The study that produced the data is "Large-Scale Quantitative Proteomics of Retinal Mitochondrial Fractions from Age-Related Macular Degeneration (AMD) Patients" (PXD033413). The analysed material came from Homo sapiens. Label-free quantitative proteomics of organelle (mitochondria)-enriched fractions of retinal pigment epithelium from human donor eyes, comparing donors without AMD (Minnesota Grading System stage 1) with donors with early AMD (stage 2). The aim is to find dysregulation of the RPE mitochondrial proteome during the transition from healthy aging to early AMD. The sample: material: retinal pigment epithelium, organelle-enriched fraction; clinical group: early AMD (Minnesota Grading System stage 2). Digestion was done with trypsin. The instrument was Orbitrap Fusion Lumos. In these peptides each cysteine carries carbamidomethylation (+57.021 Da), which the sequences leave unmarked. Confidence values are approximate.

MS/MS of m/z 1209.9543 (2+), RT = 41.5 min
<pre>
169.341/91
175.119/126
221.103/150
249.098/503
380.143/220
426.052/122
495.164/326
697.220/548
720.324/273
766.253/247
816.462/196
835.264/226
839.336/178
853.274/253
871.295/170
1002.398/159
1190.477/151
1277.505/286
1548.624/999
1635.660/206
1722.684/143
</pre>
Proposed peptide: [Gln->pyro-Glu]-QHMDSDSSPSSSSTYCNQMMR, 0.99
Modifications: cyclisation to pyroglutamate on the N-terminus | Molecular formula: C93H143N29O39S4 | Calculated monoisotopic mass: 2417.8981 Da | Precursor mass error: -1.7 ppm | Share of listed intensity explained: 84% | Backbone bonds with an ion: 11 of 20 | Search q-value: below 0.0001 | Precursor neutral mass: 2417.894 Da | Order taken from the database: Q1-H2, S5-D6, P9-S11, S13-T14, C16-M20
Fragment assignments:
<pre>
169.341/91 unassigned
175.119/126 y(1)+
221.103/150 a(2)+
249.098/503 b(2)+
380.143/220 b(3)+
426.052/122 unassigned
495.164/326 b(4)+
697.220/548 b(6)+
720.324/273 unassigned
766.253/247 b(7)-H2O+
816.462/196 unassigned
835.264/226 unassigned
839.336/178 y(6)+
853.274/253 b(8)-H2O+
871.295/170 b(8)+
1002.398/159 y(7)+
1190.477/151 y(9)+
1277.505/286 y(10)+
1548.624/999 y(13)+
1635.660/206 y(14)+
1722.684/143 y(15)+
</pre>